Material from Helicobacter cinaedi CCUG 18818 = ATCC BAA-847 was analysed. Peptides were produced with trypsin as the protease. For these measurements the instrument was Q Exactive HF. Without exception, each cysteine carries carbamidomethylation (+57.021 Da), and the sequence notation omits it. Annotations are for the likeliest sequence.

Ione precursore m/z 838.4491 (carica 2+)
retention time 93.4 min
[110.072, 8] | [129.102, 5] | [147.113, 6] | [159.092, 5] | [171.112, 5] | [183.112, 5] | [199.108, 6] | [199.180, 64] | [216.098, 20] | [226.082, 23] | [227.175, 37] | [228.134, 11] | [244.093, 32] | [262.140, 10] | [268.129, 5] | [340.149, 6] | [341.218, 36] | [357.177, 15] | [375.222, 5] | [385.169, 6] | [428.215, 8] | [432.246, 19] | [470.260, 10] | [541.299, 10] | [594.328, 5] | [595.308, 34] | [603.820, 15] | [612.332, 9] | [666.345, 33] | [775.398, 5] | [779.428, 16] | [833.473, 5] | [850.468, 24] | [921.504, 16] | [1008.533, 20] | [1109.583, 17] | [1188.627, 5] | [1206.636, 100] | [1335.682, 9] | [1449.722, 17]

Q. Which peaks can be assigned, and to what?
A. 147.113 [y1], 262.140 [y2], 375.222 [y3], 432.246 [y4], 595.308 [y5], 666.345 [y6], 779.428 [y7], 850.468 [y8], 921.504 [y9], 1008.533 [y10], 1109.583 [y11], 1206.636 [y12], 603.820 [y12(2+)], 1335.682 [y13], 1449.722 [y14], 227.175 [b2], 341.218 [b3], 470.260 [b4], 129.102 [y1-18], 1188.627 [y12-18], 199.180 [a2], 171.112 [int(GL)], 199.108 [int(PT)], 216.098 [int(NE-28)], 226.082 [int(NE-18)], 228.134 [int(IN)], 244.093 [int(NE)], 357.177 [int(INE)], 428.215 [int(PTSAA)], 541.299 [int(PTSAAL)]

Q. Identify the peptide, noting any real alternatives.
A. IINEPTSAALAYGLDK
Certainty: 99%

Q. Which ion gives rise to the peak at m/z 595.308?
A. What appears at m/z 595.308 is y5, namely the last 5 residues (YGLDK), charge 1+.